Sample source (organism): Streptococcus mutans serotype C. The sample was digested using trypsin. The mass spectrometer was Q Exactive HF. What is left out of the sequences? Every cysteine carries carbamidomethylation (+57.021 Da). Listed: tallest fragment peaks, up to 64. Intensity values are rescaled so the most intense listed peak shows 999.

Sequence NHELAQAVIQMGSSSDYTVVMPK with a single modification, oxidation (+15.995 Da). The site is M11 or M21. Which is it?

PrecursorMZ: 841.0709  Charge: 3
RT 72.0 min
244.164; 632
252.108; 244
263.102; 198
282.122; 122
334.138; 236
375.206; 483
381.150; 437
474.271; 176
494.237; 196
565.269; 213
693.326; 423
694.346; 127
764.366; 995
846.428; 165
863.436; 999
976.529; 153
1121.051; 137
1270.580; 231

The modified site is M11, giving NHELAQAVIQM(+15.99)GSSSDYTVVMPK. What is seen for y3 at 375.206, y4 at 474.271 and y12 at 1270.580 fits M11 and does not fit M21.

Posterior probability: 0.99
Matched peaks: 244.164 [y2], 252.108 [b2], 375.206 [y3], 381.150 [b3], 474.271 [y4], 494.237 [b4], 565.269 [b5], 693.326 [b6], 764.366 [b7], 863.436 [b8], 976.529 [b9], 1270.580 [y12]